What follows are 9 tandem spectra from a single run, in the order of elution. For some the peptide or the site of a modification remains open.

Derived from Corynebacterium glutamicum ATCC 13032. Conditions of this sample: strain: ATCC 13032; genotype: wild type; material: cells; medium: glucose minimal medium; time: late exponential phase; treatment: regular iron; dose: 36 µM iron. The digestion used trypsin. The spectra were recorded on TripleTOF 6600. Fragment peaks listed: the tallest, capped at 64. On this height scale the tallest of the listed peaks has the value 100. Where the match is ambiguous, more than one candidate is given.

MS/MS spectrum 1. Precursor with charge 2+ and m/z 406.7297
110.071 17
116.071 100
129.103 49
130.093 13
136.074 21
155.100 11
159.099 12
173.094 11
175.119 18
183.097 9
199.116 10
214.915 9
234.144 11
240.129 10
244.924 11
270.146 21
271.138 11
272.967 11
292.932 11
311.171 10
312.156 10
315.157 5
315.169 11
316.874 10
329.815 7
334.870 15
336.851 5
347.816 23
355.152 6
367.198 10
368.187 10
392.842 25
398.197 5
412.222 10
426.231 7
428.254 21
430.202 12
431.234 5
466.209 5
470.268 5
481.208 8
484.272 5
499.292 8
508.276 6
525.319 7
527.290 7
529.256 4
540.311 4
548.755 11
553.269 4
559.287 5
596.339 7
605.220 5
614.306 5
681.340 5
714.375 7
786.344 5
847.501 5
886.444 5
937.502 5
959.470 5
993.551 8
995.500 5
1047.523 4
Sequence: KEAVPATP
Assignment confidence: 80%
Precursor neutral mass: 811.445 Da
Fragment annotation:
110.071 17 <?>
116.071 100 <y1>
129.103 49 <?>
130.093 13 <?>
136.074 21 <?>
155.100 11 <?>
159.099 12 <?>
173.094 11 <?>
175.119 18 <?>
183.097 9 <?>
199.116 10 <?>
214.915 9 <?>
234.144 11 <?>
240.129 10 <?>
244.924 11 <?>
270.146 21 <y3-H2O>
271.138 11 <?>
272.967 11 <?>
292.932 11 <?>
311.171 10 <b3-H2O>
312.156 10 <b3-NH3>
315.157 5 <?>
315.169 11 <?>
316.874 10 <?>
329.815 7 <?>
334.870 15 <?>
336.851 5 <?>
347.816 23 <?>
355.152 6 <?>
367.198 10 <y4-H2O>
368.187 10 <?>
392.842 25 <?>
398.197 5 <?>
412.222 10 <?>
426.231 7 <?>
428.254 21 <b4>
430.202 12 <?>
431.234 5 <?>
466.209 5 <?>
470.268 5 <?>
481.208 8 <?>
484.272 5 <y5>
499.292 8 <?>
508.276 6 <b5-NH3>
525.319 7 <?>
527.290 7 <?>
529.256 4 <?>
540.311 4 <?>
548.755 11 <?>
553.269 4 <?>
559.287 5 <?>
596.339 7 <b6>
605.220 5 <?>
614.306 5 <?>
681.340 5 <?>
714.375 7 <?>
786.344 5 <?>
847.501 5 <?>
886.444 5 <?>
937.502 5 <?>
959.470 5 <?>
993.551 8 <?>
995.500 5 <?>
1047.523 4 <?>

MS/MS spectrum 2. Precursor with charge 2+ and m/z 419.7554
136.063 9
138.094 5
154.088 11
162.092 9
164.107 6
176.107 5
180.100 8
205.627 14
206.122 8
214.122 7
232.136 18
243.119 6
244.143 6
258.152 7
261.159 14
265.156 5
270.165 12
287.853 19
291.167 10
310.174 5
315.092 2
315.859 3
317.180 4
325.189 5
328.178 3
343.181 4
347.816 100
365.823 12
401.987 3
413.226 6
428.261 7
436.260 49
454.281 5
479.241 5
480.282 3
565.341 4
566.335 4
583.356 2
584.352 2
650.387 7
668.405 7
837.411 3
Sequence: no peptide assigned
Precursor neutral mass: 837.496 Da

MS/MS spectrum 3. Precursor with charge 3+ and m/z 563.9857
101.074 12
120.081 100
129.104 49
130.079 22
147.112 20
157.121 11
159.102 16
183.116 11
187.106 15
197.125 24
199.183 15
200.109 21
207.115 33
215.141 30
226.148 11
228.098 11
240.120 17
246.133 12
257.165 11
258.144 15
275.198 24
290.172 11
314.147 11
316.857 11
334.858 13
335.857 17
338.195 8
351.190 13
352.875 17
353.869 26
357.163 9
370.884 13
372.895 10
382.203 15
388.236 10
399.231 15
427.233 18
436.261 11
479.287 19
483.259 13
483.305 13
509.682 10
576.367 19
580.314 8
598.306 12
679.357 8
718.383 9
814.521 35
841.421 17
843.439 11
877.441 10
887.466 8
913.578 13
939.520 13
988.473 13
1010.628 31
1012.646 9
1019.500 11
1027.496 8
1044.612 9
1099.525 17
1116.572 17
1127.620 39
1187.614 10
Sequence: VSFTGSTPVGQQLLKK
Assignment confidence: 80%
Precursor neutral mass: 1688.935 Da
Fragment annotation:
101.074 12 <?>
120.081 100 <immonium F>
129.104 49 <?>
130.079 22 <?>
147.112 20 <y1>
157.121 11 <?>
159.102 16 <?>
183.116 11 <?>
187.106 15 <b2>
197.125 24 <?>
199.183 15 <?>
200.109 21 <?>
207.115 33 <?>
215.141 30 <?>
226.148 11 <?>
228.098 11 <?>
240.120 17 <?>
246.133 12 <?>
257.165 11 <?>
258.144 15 <?>
275.198 24 <?>
290.172 11 <?>
314.147 11 <?>
316.857 11 <?>
334.858 13 <?>
335.857 17 <?>
338.195 8 <?>
351.190 13 <?>
352.875 17 <?>
353.869 26 <?>
357.163 9 <?>
370.884 13 <?>
372.895 10 <?>
382.203 15 <?>
388.236 10 <?>
399.231 15 <?>
427.233 18 <?>
436.261 11 <?>
479.287 19 <?>
483.259 13 <?>
483.305 13 <?>
509.682 10 <?>
576.367 19 <?>
580.314 8 <?>
598.306 12 <?>
679.357 8 <?>
718.383 9 <?>
814.521 35 <y7>
841.421 17 <?>
843.439 11 <?>
877.441 10 <?>
887.466 8 <?>
913.578 13 <y8>
939.520 13 <?>
988.473 13 <?>
1010.628 31 <y9>
1012.646 9 <?>
1019.500 11 <?>
1027.496 8 <?>
1044.612 9 <?>
1099.525 17 <?>
1116.572 17 <?>
1127.620 39 <?>
1187.614 10 <?>

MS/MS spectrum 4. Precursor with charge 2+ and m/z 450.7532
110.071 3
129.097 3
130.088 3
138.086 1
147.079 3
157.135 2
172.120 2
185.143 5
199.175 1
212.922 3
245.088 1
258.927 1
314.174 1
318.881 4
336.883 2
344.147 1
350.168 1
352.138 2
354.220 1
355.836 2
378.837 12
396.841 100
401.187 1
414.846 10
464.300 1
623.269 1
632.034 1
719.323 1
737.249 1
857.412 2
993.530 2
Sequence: AIEDVLLGA
Assignment confidence: 25%
Precursor neutral mass: 899.492 Da
Fragment annotation:
110.071 3 <?>
129.097 3 <?>
130.088 3 <?>
138.086 1 <?>
147.079 3 <y2>
157.135 2 <a2>
172.120 2 <?>
185.143 5 <?>
199.175 1 <?>
212.922 3 <?>
245.088 1 <?>
258.927 1 <?>
314.174 1 <b3>
318.881 4 <?>
336.883 2 <?>
344.147 1 <?>
350.168 1 <?>
352.138 2 <?>
354.220 1 <?>
355.836 2 <?>
378.837 12 <?>
396.841 100 <?>
401.187 1 <?>
414.846 10 <?>
464.300 1 <?>
623.269 1 <?>
632.034 1 <?>
719.323 1 <?>
737.249 1 <?>
857.412 2 <?>
993.530 2 <?>

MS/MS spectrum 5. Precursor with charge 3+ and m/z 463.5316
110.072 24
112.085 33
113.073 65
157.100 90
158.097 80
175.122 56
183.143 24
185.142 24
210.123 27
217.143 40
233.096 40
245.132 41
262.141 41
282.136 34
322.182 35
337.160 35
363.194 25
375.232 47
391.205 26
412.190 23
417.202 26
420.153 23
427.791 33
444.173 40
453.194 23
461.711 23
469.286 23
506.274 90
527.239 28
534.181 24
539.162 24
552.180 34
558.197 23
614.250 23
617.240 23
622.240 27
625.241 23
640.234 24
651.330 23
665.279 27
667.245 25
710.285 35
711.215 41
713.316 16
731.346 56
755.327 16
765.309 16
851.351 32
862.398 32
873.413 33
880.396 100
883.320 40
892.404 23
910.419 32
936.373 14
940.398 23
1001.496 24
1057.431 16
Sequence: no reliable match
Precursor neutral mass: 1387.573 Da

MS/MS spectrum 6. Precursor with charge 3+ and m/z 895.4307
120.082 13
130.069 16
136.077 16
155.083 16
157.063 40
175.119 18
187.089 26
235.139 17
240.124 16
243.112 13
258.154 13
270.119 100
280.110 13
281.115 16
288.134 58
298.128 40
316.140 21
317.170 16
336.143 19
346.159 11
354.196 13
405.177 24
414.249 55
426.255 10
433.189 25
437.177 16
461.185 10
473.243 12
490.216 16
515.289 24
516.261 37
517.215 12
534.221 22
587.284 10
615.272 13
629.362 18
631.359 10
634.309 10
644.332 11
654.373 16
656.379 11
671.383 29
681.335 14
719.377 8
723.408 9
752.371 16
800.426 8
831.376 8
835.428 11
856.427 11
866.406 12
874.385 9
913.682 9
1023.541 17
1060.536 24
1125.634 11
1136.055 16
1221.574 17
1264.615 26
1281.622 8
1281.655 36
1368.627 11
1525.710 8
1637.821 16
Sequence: EWVPGDYTVLGADGFGFSDTRPAAR
Assignment confidence: 60%
Precursor neutral mass: 2683.270 Da
Fragment annotation:
120.082 13 <immonium F>
130.069 16 <?>
136.077 16 <immonium Y>
155.083 16 <?>
157.063 40 <?>
175.119 18 <y1>
187.089 26 <?>
235.139 17 <?>
240.124 16 <?>
243.112 13 <?>
258.154 13 <?>
270.119 100 <?>
280.110 13 <?>
281.115 16 <?>
288.134 58 <a2>
298.128 40 <?>
316.140 21 <?>
317.170 16 <?>
336.143 19 <?>
346.159 11 <?>
354.196 13 <?>
405.177 24 <?>
414.249 55 <y4>
426.255 10 <?>
433.189 25 <?>
437.177 16 <?>
461.185 10 <?>
473.243 12 <?>
490.216 16 <?>
515.289 24 <?>
516.261 37 <?>
517.215 12 <?>
534.221 22 <internal PGDYT>
587.284 10 <?>
615.272 13 <?>
629.362 18 <?>
631.359 10 <?>
634.309 10 <?>
644.332 11 <?>
654.373 16 <y6-NH3>
656.379 11 <?>
671.383 29 <y6>
681.335 14 <?>
719.377 8 <?>
723.408 9 <?>
752.371 16 <?>
800.426 8 <?>
831.376 8 <?>
835.428 11 <?>
856.427 11 <y8-NH3>
866.406 12 <?>
874.385 9 <?>
913.682 9 <?>
1023.541 17 <?>
1060.536 24 <y10-NH3>
1125.634 11 <?>
1136.055 16 <?>
1221.574 17 <?>
1264.615 26 <y12-NH3>
1281.622 8 <y12>
1281.655 36 <?>
1368.627 11 <?>
1525.710 8 <?>
1637.821 16 <y16>

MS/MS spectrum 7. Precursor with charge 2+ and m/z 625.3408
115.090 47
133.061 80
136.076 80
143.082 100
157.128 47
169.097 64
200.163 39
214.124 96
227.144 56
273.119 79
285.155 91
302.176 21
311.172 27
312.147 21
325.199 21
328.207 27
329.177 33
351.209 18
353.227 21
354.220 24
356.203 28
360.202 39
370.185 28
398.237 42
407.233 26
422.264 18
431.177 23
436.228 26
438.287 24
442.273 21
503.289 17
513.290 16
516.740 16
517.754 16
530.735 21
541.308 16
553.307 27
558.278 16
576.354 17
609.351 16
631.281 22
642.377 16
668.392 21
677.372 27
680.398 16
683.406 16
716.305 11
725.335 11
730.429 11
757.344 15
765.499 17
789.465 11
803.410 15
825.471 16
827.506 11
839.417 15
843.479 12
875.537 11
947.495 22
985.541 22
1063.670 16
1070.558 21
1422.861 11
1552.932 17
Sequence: AAAAALLTYLGTN
Assignment confidence: 50%
Precursor neutral mass: 1248.667 Da
Fragment annotation:
115.090 47 <?>
133.061 80 <y1>
136.076 80 <immonium Y>
143.082 100 <b2>
157.128 47 <?>
169.097 64 <?>
200.163 39 <?>
214.124 96 <?>
227.144 56 <?>
273.119 79 <y3-H2O>
285.155 91 <b4>
302.176 21 <?>
311.172 27 <?>
312.147 21 <?>
325.199 21 <?>
328.207 27 <?>
329.177 33 <?>
351.209 18 <?>
353.227 21 <?>
354.220 24 <?>
356.203 28 <?>
360.202 39 <?>
370.185 28 <?>
398.237 42 <?>
407.233 26 <?>
422.264 18 <?>
431.177 23 <?>
436.228 26 <?>
438.287 24 <?>
442.273 21 <?>
503.289 17 <?>
513.290 16 <?>
516.740 16 <?>
517.754 16 <?>
530.735 21 <?>
541.308 16 <?>
553.307 27 <?>
558.278 16 <?>
576.354 17 <?>
609.351 16 <?>
631.281 22 <?>
642.377 16 <?>
668.392 21 <?>
677.372 27 <?>
680.398 16 <?>
683.406 16 <b8>
716.305 11 <?>
725.335 11 <?>
730.429 11 <?>
757.344 15 <?>
765.499 17 <?>
789.465 11 <?>
803.410 15 <?>
825.471 16 <?>
827.506 11 <?>
839.417 15 <?>
843.479 12 <?>
875.537 11 <?>
947.495 22 <?>
985.541 22 <?>
1063.670 16 <?>
1070.558 21 <?>
1422.861 11 <?>
1552.932 17 <?>

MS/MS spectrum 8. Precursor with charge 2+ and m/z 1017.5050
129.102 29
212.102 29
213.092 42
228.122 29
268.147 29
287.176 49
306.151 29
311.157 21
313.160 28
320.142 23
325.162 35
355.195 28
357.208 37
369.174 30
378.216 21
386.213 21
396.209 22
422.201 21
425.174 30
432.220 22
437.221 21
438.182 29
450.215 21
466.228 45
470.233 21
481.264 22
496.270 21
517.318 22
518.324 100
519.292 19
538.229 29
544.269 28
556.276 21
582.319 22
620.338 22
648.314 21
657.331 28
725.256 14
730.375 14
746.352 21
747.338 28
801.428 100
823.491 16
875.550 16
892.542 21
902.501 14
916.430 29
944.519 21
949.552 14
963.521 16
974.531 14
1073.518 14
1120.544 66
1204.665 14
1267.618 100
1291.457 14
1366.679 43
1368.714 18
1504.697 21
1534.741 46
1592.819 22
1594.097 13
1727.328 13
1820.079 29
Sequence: LNTGNPAVFGFDAPDVIMR
Assignment confidence: 60%
Precursor neutral mass: 2032.995 Da
Fragment annotation:
129.102 29 <?>
212.102 29 <?>
213.092 42 <?>
228.122 29 <?>
268.147 29 <?>
287.176 49 <?>
306.151 29 <?>
311.157 21 <?>
313.160 28 <?>
320.142 23 <?>
325.162 35 <?>
355.195 28 <?>
357.208 37 <?>
369.174 30 <b4-NH3>
378.216 21 <?>
386.213 21 <?>
396.209 22 <?>
422.201 21 <?>
425.174 30 <?>
432.220 22 <?>
437.221 21 <?>
438.182 29 <?>
450.215 21 <?>
466.228 45 <?>
470.233 21 <?>
481.264 22 <?>
496.270 21 <?>
517.318 22 <?>
518.324 100 <?>
519.292 19 <?>
538.229 29 <?>
544.269 28 <?>
556.276 21 <?>
582.319 22 <?>
620.338 22 <?>
648.314 21 <?>
657.331 28 <?>
725.256 14 <?>
730.375 14 <?>
746.352 21 <?>
747.338 28 <?>
801.428 100 <y7>
823.491 16 <?>
875.550 16 <?>
892.542 21 <?>
902.501 14 <?>
916.430 29 <?>
944.519 21 <?>
949.552 14 <?>
963.521 16 <?>
974.531 14 <?>
1073.518 14 <?>
1120.544 66 <y10>
1204.665 14 <?>
1267.618 100 <y11>
1291.457 14 <?>
1366.679 43 <y12>
1368.714 18 <?>
1504.697 21 <?>
1534.741 46 <?>
1592.819 22 <?>
1594.097 13 <?>
1727.328 13 <?>
1820.079 29 <?>

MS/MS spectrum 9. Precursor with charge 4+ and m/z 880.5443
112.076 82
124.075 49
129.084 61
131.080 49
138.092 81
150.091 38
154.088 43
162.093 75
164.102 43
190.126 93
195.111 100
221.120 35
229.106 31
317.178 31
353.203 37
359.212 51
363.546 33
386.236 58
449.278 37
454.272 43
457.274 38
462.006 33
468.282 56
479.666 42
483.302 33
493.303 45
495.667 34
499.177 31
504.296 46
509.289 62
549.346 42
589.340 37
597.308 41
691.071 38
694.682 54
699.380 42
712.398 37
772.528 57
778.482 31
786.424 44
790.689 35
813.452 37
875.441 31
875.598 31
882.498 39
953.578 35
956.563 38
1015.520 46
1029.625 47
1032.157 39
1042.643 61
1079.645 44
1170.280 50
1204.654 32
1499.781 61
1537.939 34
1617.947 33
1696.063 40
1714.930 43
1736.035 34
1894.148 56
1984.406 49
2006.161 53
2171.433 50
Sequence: none found
Precursor neutral mass: 3518.148 Da